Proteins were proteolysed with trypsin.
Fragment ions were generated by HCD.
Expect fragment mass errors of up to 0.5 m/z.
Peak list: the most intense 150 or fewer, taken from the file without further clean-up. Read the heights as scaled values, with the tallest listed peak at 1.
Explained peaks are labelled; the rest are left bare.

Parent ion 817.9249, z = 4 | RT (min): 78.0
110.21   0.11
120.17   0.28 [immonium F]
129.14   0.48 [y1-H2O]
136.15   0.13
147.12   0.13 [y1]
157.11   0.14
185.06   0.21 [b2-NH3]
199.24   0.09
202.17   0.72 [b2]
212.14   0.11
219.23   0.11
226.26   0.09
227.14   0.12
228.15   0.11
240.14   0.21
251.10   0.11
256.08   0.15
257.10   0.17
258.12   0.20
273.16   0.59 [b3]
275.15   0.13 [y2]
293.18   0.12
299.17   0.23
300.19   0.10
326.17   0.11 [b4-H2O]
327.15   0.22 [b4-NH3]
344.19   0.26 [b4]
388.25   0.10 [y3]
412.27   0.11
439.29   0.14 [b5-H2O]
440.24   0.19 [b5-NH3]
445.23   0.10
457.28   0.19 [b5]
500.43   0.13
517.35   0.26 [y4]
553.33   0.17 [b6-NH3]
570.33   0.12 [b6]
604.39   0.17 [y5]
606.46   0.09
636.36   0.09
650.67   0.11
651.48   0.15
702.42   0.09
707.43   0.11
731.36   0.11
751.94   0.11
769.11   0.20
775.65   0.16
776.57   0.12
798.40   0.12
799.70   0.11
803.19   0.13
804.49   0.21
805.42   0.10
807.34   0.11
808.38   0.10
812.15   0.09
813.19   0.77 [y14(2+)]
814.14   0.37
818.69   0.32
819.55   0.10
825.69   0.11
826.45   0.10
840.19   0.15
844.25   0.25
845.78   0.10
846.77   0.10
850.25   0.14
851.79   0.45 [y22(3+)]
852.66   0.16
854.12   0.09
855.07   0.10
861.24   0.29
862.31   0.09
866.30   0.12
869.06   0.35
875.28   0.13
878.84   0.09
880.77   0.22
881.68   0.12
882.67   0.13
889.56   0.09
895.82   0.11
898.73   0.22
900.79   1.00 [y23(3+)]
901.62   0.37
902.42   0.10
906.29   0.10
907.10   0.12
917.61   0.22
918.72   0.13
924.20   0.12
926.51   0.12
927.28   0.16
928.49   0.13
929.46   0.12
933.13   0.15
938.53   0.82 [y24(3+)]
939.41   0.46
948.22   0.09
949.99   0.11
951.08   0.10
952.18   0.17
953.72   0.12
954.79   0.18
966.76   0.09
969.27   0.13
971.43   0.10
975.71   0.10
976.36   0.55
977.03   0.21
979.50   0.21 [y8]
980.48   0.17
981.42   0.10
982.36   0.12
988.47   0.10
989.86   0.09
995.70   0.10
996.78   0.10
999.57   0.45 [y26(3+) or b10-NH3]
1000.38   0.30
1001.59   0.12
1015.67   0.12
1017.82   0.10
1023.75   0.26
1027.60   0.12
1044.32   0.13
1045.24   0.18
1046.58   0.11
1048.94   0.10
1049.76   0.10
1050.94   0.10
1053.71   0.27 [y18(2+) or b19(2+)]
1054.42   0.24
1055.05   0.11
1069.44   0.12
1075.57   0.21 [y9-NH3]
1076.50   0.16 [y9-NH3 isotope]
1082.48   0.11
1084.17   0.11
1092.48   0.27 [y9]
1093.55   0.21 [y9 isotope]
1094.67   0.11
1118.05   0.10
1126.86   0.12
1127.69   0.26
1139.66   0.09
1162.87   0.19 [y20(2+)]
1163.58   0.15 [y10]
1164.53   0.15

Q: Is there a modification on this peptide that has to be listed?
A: Negative.

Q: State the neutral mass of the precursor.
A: Take the m/z, subtract 1.00728, multiply what remains by 4, and you get 3267.670 Da.

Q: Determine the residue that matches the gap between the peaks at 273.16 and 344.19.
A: Measured gap 71.03 versus residue mass 71.04: a match to alanine (A).

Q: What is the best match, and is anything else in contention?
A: SNAALLFVEAFPIRDPNLHAIEMDSEIQK
Probability: 99%
Other candidates: none in contention

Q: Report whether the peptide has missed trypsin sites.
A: 1: after R14.